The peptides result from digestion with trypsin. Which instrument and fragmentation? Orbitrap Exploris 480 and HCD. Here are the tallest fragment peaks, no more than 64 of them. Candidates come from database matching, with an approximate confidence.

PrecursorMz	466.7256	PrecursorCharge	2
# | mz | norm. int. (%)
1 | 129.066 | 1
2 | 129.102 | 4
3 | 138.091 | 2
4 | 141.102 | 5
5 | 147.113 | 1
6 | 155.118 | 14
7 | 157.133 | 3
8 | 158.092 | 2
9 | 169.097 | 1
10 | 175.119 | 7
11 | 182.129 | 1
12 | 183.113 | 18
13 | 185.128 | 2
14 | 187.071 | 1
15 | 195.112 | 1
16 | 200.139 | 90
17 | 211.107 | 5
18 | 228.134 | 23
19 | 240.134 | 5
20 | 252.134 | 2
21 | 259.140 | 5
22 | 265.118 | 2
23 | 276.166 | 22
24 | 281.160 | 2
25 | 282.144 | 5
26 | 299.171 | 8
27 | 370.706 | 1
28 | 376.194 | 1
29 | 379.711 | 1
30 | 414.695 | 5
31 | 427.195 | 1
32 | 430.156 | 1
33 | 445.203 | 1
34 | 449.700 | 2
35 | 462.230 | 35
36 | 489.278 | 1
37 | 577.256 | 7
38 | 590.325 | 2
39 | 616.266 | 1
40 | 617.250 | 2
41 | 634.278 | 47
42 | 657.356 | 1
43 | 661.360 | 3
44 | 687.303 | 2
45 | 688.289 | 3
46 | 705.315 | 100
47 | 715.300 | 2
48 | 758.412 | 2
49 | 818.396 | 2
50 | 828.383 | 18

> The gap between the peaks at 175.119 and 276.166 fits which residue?
The gap equals 101.047 and corresponds to threonine (T), which has a residue mass of 101.048.

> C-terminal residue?
It is arginine (R).

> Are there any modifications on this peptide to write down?
None.

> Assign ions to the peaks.
- 129.066: internal AG
- 157.133: internal LA-CO
- 158.092: y1-NH3
- 175.119: y1
- 185.128: internal LA
- 187.071: internal GE
- 200.139: a2
- 211.107: b2-NH3
- 228.134: b2
- 259.140: y2-NH3
- 276.166: y2
- 281.160: b3-H2O
- 282.144: b3-NH3
- 299.171: b3
- 445.203: y4-NH3
- 462.230: y4
- 577.256: y5
- 616.266: y6-H2O
- 617.250: y6-NH3
- 634.278: y6
- 687.303: y7-H2O
- 688.289: y7-NH3
- 705.315: y7
- 818.396: y8

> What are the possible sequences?
NLAGDGETR
Est. probability: 99%